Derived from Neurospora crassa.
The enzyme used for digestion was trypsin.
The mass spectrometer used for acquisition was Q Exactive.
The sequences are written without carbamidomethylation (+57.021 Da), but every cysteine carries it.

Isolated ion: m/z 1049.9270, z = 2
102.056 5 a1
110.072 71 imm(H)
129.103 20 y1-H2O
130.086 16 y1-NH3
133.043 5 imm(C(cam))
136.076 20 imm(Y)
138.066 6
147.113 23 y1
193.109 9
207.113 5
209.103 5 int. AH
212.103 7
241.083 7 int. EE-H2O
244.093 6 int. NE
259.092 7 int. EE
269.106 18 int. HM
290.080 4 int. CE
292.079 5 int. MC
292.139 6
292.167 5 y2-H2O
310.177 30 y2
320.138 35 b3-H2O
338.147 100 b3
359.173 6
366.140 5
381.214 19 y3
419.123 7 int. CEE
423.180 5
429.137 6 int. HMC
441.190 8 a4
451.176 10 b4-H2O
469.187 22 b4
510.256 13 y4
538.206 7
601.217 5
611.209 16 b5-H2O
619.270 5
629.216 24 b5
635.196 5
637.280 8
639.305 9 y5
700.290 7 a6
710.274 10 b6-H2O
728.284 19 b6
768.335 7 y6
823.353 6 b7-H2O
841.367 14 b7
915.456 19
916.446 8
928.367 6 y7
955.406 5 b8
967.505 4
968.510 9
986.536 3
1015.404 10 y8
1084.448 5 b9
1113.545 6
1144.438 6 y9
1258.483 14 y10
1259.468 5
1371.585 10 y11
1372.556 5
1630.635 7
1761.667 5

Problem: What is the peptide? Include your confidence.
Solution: EAHMCVLNESCEEEAYK
Probability: 99%

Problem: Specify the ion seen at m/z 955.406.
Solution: You are looking at b8 at m/z 955.406, which corresponds to the first 8 residues (EAHMCVLN), charge 1+.

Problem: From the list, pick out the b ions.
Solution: b3, b4, b5, b6, b7, b8 and b9.

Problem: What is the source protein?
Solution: 40S ribosomal protein S12 (NCU06432, Q7RV74), residues 61 to 77.

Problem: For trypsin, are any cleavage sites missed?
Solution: There are none.